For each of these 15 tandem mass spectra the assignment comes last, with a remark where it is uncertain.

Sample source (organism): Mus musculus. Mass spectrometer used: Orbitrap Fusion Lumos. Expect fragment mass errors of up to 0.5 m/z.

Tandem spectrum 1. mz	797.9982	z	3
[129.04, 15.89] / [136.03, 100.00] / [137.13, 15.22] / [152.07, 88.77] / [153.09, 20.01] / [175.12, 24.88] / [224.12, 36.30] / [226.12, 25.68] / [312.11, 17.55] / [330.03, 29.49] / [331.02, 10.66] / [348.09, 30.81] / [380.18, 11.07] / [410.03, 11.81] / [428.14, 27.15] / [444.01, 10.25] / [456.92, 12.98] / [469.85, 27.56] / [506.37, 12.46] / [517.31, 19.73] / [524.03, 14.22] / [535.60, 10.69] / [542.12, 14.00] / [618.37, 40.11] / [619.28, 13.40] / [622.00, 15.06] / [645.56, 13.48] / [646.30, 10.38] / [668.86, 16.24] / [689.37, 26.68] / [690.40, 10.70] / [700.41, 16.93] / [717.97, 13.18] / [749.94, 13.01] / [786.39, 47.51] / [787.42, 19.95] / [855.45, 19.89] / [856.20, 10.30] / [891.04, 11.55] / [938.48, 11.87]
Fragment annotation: no assignments
Candidate: unassigned
Precursor neutral mass: 2390.973 Da

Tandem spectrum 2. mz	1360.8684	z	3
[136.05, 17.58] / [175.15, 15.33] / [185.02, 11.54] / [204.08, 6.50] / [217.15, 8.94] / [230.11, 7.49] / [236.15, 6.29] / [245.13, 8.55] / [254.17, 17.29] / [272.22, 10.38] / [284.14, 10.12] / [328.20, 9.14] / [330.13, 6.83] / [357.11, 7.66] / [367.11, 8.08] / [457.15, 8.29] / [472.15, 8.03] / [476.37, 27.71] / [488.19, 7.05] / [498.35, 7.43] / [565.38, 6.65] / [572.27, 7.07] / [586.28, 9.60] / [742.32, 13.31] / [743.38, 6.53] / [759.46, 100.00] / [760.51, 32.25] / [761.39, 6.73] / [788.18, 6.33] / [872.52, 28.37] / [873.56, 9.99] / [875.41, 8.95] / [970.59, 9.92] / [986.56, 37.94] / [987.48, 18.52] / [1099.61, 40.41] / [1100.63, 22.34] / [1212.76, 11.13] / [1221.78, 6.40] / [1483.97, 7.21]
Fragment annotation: no assignments
Candidate: unassigned
Precursor neutral mass: 4079.583 Da

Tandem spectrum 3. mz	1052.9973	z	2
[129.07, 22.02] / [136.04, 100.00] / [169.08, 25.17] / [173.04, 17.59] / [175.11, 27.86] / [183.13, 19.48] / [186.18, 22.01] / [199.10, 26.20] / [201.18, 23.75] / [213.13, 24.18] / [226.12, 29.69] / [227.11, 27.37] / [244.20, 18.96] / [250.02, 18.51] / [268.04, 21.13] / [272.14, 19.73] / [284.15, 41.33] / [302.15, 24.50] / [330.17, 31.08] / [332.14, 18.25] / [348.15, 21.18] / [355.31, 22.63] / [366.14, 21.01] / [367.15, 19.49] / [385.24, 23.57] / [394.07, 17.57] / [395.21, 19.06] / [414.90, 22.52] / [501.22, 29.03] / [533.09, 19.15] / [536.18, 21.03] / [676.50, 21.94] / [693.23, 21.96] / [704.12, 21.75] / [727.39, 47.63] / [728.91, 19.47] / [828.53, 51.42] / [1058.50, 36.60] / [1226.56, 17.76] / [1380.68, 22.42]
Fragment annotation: no assignments
Candidate: none found
Precursor neutral mass: 2103.980 Da

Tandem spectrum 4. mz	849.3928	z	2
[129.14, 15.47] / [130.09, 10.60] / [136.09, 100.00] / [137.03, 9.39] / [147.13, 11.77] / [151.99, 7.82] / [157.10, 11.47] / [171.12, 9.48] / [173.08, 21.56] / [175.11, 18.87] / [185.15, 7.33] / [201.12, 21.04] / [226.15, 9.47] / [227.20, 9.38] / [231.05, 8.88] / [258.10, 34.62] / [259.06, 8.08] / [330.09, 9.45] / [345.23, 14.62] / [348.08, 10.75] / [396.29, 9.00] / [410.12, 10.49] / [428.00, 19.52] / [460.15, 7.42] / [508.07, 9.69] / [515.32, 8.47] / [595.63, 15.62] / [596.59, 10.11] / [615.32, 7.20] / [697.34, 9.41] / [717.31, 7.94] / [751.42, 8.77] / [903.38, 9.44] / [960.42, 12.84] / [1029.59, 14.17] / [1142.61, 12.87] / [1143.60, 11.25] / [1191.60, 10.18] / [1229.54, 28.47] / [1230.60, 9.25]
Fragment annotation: y1-H2O (157.10) | a2 (173.08) | y1 (175.11) | b2 (201.12) | b3 (258.10) | y3 (345.23) | y4 (460.15) | y10-H3PO4++ (515.32) | y12-H3PO4++ (615.32) | b8-H3PO4 (697.34) | y6 (717.31) | y8 (903.38) | y9 (960.42) | y10-H3PO4 (1029.59) | y11-H3PO4 (1142.61) | y11-H3PO4 13C (1143.60) | y12-H3PO4 (1229.54) | y12-H3PO4 13C (1230.60)
Candidate: SLGLSLS[Phospho]GGEQEDAVR, probability 95%
Modified residues: phosphorylation on S7; Molecular formula: C66H113N20O30P; Precursor neutral mass: 1696.771 Da

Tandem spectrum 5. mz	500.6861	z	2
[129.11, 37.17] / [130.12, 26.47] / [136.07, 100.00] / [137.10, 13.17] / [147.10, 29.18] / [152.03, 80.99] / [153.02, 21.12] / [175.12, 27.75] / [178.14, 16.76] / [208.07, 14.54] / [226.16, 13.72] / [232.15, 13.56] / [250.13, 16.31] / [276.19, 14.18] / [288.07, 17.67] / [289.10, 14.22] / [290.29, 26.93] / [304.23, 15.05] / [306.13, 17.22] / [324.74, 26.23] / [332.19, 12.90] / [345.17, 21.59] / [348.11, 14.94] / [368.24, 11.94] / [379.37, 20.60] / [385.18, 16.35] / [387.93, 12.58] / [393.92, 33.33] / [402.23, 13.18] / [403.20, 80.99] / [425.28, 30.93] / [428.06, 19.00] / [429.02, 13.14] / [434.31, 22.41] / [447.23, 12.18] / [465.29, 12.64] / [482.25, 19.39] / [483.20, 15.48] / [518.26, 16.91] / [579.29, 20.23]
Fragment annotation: y1 (175.12) | y2 (232.15) | y5++ (290.29) | y3 (345.17) | a3 (393.92) | y4 (482.25) | y5 (579.29)
Candidate: S[Phospho]SS[Phospho]PHLGR, probability 85%; S[Phospho]S[Phospho]SPHLGR, probability 5%; SS[Phospho]S[Phospho]PHLGR, probability 5%
Modified residues: phosphorylation on S1 and phosphorylation on S3; Molecular formula: C34H59N13O18P2; Precursor neutral mass: 999.358 Da

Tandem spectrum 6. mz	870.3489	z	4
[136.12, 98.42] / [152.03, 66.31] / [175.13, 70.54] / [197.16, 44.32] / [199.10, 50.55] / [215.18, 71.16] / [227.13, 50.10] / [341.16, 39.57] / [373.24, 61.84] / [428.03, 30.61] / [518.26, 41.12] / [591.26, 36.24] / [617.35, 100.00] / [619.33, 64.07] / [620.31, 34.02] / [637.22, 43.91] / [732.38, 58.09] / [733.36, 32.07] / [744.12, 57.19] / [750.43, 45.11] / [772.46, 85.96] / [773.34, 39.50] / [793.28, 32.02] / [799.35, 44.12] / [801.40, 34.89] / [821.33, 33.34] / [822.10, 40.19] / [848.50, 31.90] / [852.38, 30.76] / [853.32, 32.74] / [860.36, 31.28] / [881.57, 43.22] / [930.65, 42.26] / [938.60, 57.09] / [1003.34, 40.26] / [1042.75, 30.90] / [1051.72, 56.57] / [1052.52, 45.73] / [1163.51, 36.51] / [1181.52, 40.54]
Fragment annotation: no assignments
Candidate: no confident match
Precursor neutral mass: 3477.366 Da

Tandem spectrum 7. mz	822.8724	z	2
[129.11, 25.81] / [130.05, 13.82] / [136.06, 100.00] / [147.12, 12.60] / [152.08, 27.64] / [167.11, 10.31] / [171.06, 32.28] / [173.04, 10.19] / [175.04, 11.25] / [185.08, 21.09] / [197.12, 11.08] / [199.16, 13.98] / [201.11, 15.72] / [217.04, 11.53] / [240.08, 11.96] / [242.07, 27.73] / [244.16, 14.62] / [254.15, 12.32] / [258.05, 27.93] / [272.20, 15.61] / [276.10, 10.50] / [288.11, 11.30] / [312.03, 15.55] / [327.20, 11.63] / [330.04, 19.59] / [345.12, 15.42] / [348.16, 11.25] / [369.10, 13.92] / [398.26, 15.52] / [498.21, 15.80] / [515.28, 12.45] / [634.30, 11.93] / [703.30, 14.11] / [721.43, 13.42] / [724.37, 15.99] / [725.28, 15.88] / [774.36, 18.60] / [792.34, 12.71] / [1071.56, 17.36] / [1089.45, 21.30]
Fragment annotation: y1-H2O (129.11) | y1 (147.12) | b2 (171.06) | b3 (242.07) | y2-H2O (258.05) | y2 (276.10) | y6-H3PO4 (634.30) | y7-H3PO4 (721.43) | y8-H3PO4 (792.34) | y11-H3PO4 (1089.45)
Candidate: LGAESPSIASTSST[Phospho]EK, probability 35%; LGAESPSIASTS[Phospho]STEK, probability 20%; LGAESPSIAS[Phospho]TSSTEK, probability 15%; LGAESPSIASTSS[Phospho]TEK, probability 15%; another sequence or form, probability 15%
Precursor neutral mass: 1643.730 Da

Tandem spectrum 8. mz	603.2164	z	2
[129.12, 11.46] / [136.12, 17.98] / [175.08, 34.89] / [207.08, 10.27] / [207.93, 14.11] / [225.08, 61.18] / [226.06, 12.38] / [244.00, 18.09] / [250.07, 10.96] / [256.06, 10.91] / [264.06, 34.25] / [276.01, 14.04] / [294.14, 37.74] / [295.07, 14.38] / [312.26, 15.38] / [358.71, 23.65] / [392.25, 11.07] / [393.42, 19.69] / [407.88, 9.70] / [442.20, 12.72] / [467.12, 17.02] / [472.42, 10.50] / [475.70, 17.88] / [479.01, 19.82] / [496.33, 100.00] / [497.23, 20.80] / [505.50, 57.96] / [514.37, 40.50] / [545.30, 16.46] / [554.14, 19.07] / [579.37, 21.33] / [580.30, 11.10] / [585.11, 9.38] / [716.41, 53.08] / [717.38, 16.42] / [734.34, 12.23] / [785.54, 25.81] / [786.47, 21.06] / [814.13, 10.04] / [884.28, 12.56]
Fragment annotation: y1 (175.08) | b2-H2O (207.08) | b2 (225.08) | b3-H3PO4 or y2-H2O (294.14) | y2 (312.26) | y6-H3PO4++ (358.71) | b3 (392.25) | y6++ (407.88) | y7-H3PO4++ (442.20) | y4 (496.33) | y4 13C (497.23) | y5-H3PO4 (579.37) | y6-H3PO4 (716.41) | y6-H3PO4 13C (717.38) | y6 (814.13)
Candidate: SHS[Phospho]HT[Phospho]PSHR, probability 95%
Modified residues: phosphorylation on S3 and phosphorylation on T5; Molecular formula: C42H66N18O20P2; Precursor neutral mass: 1204.418 Da

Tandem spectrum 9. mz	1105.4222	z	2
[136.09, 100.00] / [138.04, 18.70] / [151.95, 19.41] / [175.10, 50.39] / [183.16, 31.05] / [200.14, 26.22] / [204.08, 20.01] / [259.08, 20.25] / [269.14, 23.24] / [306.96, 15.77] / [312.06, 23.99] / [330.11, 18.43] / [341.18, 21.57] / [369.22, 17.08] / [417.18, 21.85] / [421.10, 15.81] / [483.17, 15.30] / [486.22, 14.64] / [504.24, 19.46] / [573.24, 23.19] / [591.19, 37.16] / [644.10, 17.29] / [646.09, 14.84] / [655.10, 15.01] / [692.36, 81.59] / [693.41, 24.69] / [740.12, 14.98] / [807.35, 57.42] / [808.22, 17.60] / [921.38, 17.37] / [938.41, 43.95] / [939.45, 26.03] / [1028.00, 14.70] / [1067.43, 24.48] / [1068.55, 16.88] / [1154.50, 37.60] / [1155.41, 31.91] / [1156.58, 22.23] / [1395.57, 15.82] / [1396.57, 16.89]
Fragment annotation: no assignments
Candidate: unassigned
Precursor neutral mass: 2208.830 Da

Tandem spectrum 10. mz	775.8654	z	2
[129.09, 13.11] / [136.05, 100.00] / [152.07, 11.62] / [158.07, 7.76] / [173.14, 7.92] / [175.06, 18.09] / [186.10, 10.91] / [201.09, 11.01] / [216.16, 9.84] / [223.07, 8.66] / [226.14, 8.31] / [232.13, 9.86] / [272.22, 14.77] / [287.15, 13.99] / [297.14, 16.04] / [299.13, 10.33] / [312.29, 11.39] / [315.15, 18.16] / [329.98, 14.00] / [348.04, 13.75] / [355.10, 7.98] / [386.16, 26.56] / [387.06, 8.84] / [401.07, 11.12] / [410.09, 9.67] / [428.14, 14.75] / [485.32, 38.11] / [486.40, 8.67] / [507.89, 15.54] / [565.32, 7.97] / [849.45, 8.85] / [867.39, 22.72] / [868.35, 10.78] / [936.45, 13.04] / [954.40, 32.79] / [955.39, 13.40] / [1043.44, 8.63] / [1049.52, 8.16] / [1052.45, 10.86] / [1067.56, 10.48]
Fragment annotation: y1-NH3 (158.07) | a2 (173.14) | y1 (175.06) | b2 (201.09) | y2 (232.13) | a3 (287.15) | b3-H2O (297.14) | b3 (315.15) | b4 (386.16) | b4 13C (387.06) | y5 (485.32) | y5 13C (486.40) | y9-H3PO4 (867.39) | y8 (868.35) | y10-H3PO4 (954.40) | y10-H3PO4 13C (955.39) | y10 (1052.45) | y11-H3PO4 (1067.56)
Candidate: VTNAISPESS[Phospho]PGVGR, probability 80%; VTNAISPES[Phospho]SPGVGR, probability 15%; VTNAIS[Phospho]PESSPGVGR, probability 5%
Precursor neutral mass: 1549.716 Da

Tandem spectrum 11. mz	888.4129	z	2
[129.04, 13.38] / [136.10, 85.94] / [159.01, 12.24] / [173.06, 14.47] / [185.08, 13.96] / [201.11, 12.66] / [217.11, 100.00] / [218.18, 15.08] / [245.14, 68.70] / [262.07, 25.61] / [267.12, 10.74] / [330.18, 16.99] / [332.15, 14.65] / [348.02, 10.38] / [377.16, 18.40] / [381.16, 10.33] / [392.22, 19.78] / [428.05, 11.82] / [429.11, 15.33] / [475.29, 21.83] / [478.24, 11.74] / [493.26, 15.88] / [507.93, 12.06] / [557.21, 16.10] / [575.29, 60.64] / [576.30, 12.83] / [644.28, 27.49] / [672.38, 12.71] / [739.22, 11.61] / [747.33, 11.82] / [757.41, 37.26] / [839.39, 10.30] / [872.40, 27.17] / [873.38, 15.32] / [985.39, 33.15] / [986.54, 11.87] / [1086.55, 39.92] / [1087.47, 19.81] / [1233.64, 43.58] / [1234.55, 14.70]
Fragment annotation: y1-H2O (129.04) | a2 (173.06) | b2 (201.11) | y2-NH3 (245.14) | y2 (262.07) | y3 (377.16) | y4 (478.24) | y9-H3PO4++ (493.26) | y5-H2O (557.21) | y5 (575.29) | y5 13C (576.30) | y6-H3PO4 (644.28) | y7-H3PO4 (757.41) | precursor-H3PO4++ (839.39) | y8-H3PO4 (872.40) | y8-H3PO4 13C (873.38) | y9-H3PO4 (985.39) | y9-H3PO4 13C (986.54) | y10-H3PO4 (1086.55) | y10-H3PO4 13C (1087.47) | y11-H3PO4 (1233.64) | y11-H3PO4 13C (1234.55)
Candidate: LSPFFTLDLS[Phospho]PTDDK, probability 99%
Modified residues: phosphorylation on S10; Molecular formula: C78H119N16O29P; Precursor neutral mass: 1774.811 Da

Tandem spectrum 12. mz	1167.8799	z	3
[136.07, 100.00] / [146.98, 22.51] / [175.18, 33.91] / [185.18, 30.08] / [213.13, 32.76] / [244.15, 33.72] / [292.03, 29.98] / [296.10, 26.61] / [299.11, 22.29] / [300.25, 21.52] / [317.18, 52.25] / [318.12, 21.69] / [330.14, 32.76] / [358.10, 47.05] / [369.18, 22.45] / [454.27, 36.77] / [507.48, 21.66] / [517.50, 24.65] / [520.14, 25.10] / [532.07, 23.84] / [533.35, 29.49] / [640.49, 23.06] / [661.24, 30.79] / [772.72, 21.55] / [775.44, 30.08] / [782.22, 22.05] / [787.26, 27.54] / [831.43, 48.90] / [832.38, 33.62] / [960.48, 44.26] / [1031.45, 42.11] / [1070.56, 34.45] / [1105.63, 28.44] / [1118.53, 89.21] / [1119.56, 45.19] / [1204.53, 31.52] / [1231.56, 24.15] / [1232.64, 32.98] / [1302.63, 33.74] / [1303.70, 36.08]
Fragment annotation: no assignments
Candidate: no peptide assigned
Precursor neutral mass: 3500.618 Da

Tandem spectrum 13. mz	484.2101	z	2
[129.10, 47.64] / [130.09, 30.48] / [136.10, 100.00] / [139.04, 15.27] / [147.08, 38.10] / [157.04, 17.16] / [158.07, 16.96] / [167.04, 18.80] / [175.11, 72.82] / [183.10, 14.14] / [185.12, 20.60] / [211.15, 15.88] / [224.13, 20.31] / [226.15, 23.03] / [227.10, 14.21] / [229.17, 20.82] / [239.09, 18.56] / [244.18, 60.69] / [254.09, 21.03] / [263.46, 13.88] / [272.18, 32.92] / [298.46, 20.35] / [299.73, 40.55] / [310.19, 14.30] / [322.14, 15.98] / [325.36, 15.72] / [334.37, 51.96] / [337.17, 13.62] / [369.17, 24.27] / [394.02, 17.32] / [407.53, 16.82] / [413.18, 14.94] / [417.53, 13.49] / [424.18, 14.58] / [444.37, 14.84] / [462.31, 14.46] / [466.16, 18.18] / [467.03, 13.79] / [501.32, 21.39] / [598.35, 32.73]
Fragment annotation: y1-H2O (129.10) | y1 (147.08) | a2 (175.11) | b2-H2O (185.12) | y2-H2O (226.15) | y2 (244.18) | b3-H3PO4 (272.18) | y6++ (299.73) | y7-H3PO4++ (334.37) | b4-H3PO4 (369.17) | y4 (444.37) | y5 (501.32) | y6 (598.35)
Candidate: DSS[Phospho]PGSLPK, probability 65%; DS[Phospho]SPGSLPK, probability 35%
Precursor neutral mass: 966.406 Da

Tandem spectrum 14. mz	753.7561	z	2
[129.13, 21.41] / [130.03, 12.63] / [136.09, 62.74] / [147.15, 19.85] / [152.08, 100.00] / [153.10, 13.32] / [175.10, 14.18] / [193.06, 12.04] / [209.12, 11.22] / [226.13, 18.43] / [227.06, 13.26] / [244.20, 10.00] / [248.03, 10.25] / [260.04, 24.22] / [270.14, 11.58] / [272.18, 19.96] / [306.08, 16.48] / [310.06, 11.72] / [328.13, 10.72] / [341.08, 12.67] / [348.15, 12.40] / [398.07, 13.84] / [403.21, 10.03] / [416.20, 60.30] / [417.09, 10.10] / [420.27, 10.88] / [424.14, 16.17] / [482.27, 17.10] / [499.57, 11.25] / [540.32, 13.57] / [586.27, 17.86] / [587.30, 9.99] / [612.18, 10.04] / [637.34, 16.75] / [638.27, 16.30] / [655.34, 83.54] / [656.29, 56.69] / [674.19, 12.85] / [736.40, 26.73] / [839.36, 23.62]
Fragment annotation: no assignments
Candidate: unidentified
Precursor neutral mass: 1505.498 Da

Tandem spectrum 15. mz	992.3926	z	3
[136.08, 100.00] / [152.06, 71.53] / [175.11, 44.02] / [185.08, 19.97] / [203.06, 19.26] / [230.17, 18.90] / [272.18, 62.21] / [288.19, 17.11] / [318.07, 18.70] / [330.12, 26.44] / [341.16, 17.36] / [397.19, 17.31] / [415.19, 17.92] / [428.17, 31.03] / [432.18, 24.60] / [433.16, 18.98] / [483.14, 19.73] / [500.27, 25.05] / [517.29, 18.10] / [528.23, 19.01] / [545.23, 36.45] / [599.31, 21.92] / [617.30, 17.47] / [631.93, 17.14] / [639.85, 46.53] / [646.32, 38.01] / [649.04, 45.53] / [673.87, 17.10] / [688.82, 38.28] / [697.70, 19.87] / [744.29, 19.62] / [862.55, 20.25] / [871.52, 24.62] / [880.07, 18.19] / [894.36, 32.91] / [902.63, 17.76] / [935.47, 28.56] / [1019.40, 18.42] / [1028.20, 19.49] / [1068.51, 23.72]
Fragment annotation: no assignments
Candidate: not identified
Precursor neutral mass: 2974.156 Da